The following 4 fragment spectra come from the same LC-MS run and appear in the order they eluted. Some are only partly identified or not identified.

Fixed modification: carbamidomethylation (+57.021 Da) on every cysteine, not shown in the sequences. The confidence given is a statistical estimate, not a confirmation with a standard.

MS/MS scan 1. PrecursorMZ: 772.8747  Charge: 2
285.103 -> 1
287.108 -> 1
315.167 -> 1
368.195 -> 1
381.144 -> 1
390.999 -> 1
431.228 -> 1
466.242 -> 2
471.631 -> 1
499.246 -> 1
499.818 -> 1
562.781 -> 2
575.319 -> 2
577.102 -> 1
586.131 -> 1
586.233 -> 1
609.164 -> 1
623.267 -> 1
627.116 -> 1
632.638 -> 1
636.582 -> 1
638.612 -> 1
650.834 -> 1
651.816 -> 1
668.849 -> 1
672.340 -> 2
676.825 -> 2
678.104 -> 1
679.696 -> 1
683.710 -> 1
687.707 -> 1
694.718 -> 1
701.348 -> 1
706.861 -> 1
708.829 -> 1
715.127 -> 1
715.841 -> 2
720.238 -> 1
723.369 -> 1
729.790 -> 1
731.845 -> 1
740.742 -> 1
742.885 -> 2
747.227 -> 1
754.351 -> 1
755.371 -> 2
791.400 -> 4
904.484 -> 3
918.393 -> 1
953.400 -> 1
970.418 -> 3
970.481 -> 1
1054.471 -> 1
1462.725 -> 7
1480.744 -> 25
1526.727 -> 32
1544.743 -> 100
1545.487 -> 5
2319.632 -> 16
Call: ELNHM(+15.99)LTDTGNRK (90%)
What each peak is: y5 575.319 | b5-H2O 623.267 | y11++ 651.816 | y6-H2O 672.340 | b6 754.351 | y7 791.400 | y8 904.484 | b8-NH3 953.400 | b8 970.418 | b9-NH3 1054.471 | p 1544.743

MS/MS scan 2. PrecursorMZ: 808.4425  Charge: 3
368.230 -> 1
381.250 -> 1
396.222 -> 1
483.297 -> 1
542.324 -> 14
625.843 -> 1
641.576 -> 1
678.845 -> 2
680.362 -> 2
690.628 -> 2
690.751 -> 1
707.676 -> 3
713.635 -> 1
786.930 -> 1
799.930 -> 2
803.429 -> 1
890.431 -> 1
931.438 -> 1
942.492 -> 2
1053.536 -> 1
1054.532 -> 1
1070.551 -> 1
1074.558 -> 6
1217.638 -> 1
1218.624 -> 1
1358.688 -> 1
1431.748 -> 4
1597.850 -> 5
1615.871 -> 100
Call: unidentified

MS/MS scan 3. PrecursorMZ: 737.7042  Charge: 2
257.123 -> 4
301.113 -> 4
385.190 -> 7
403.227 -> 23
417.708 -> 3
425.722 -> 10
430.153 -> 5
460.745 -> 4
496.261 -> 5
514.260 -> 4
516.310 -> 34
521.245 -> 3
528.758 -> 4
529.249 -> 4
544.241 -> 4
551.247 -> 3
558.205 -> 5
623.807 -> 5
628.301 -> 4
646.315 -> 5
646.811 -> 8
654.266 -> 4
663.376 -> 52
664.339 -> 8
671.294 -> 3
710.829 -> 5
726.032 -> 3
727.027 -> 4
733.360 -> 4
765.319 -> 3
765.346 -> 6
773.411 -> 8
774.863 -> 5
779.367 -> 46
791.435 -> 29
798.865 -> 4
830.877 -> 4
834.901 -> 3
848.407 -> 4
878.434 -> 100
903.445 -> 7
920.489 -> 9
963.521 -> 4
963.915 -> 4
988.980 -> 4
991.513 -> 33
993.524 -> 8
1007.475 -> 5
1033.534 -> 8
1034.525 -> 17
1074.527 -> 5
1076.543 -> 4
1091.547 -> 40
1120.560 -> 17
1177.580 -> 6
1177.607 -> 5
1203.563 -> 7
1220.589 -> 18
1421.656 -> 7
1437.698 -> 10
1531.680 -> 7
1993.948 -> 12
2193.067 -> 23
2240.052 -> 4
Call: unknown

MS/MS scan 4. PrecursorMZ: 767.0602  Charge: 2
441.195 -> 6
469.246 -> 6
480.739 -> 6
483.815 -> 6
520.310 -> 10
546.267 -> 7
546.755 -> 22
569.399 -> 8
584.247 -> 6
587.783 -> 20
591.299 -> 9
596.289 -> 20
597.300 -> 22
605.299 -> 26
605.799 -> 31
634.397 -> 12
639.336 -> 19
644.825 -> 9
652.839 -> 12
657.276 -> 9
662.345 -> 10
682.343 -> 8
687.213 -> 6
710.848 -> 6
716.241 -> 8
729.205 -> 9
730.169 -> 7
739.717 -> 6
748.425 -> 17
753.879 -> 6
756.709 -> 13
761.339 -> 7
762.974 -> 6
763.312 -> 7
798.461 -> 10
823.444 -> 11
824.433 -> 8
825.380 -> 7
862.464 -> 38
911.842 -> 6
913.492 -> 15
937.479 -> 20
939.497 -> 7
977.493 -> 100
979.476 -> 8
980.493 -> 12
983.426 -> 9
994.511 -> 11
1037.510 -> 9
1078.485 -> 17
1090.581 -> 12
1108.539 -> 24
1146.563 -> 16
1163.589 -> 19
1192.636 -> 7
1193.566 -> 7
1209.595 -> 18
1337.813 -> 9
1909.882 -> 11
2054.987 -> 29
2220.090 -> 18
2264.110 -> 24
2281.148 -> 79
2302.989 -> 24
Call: none found
Part of the spectrum fits: IITHPNFNGNTLDNDIM(+15.99)LIK (3+, m/z 767.07): y6 748.425 | b7 823.444 | y7 862.464 | y8 977.493 | b9 994.511 | y9 1090.581 | b11 1209.595

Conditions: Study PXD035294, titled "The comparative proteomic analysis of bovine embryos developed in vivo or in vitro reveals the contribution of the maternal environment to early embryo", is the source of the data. Sample organism: Bos taurus. The study compares the proteome of bovine embryos developed in vivo (recovered from superovulated, inseminated donors) with embryos produced in vitro, to assess the maternal contribution to early development. Pools of 4 grade-1 embryos at five stages (4-6 cell, 8-12 cell, morula, compact morula, blastocyst) were analysed by label-free quantitative nanoLC-MS/MS, with 3-4 pools per origin and stage. The protein sample was treated with trypsin for digestion. Data acquired on timsTOF.